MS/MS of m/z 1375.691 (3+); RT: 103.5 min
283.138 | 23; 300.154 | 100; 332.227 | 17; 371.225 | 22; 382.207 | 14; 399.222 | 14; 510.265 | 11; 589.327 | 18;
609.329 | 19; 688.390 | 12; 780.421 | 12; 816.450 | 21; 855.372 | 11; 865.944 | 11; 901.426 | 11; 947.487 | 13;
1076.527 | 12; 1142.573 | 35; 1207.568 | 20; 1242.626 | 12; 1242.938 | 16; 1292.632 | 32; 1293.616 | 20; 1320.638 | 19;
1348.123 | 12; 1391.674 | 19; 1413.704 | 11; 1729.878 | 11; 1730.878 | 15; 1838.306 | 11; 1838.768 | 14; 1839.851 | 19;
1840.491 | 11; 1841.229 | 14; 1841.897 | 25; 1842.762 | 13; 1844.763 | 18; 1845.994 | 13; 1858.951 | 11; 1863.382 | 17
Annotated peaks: internal PGQ (283.138); b3 (300.154); y3 (332.227); a4 (371.225); internal VPGQ (382.207); b4 (399.222); internal PGQVQ (510.265); y6 (589.327); internal PGQVQV (609.329); y7 (688.390); b8 (780.421); y9 (816.450); y10 (947.487); y11 (1076.527); y12 (1207.568); y25²⁺ (1292.632); y13 (1320.638); y26-NH3²⁺ (1348.123); y14 (1391.674); y17 (1729.878); y17 M+1 (1730.878); y35²⁺ (1863.382)
First choice: AIDVPGQVQVYELQPSNLEADQPLQAIMEMGAVAADKGK isolated at M+1
Confidence: low, 40%
Other contenders: AIDVPGQVQVYELQ(+0.98)PSNLEADQPLQAIMEMGAVAADKGK, very low, 20%; AIDVPGQVQVYELQPSNLEADQPLQ(+0.98)AIMEMGAVAADKGK, very low, 15%; AIDVPGQVQ(+0.98)VYELQPSNLEADQPLQAIMEMGAVAADKGK, very low, 10%
Protein's organism: Homo sapiens | Precursor neutral mass: 4124.051 Da (M+1 peak)

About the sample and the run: The sample material stems from Homo sapiens. Conditions of this sample: strain: HEK293; material: cell lysate; extract: GFP-Trap affinity pull-down. Proteolytic enzyme: trypsin. Spectra from Q Exactive HF-X, fragmentation method HCD.